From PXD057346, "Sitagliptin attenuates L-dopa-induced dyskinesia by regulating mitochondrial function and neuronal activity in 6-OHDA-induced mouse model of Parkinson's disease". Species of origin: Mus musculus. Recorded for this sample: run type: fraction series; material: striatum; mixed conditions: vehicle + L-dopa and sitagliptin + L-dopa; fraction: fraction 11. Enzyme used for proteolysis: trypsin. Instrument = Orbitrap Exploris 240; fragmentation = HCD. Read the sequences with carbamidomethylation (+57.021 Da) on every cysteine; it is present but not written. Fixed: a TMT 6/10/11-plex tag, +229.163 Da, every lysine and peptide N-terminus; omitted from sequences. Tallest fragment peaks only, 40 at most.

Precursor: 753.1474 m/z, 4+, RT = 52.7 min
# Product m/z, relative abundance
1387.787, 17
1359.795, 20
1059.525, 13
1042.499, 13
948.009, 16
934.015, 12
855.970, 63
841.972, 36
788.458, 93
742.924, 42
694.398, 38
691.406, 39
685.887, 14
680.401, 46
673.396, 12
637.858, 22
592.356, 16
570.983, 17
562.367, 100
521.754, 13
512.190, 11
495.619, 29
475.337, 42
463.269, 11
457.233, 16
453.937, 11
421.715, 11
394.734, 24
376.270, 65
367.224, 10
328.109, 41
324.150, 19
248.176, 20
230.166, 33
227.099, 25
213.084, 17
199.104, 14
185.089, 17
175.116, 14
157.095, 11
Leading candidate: ERKLECLPPEPSPDDPESVK [99%]
Modifications: only the fixed ones
Formula: C123[13C]12H220N29[15N]3O42S
Monoisotopic mass: 3008.6097 Da
Precursor mass error: -16.3 ppm
Matched intensity: 79%
Backbone bonds with an ion: 10 of 19
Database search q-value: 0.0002
Source protein: FAS-associated factor 2 (Faf2, Q3TDN2)
Taxon: Mus musculus
Precursor neutral mass: 3008.560 Da
Fragment annotation: 157.095 is PS-28 internal, 185.089 is PS internal, 199.104 is PE-28 internal, 213.084 is PD internal, 227.099 is PE internal, 230.166 is intact tag, 324.150 is PPE internal, 328.109 is PDD internal, 376.270 is y1, 394.734 is y5^2, 463.269 is b7^3, 475.337 is y2, 495.619 is b8^3, 512.190 is PSPDD internal, 562.367 is y3, 570.983 is b10^3, 637.858 is b6^2, 673.396 is y4-18, 685.887 is b7-17^2, 691.406 is y4, 694.398 is b7^2, 742.924 is b8^2, 788.458 is y5, 855.970 is b10^2, 948.009 is b12^2, 1359.795 is a7, 1387.787 is b7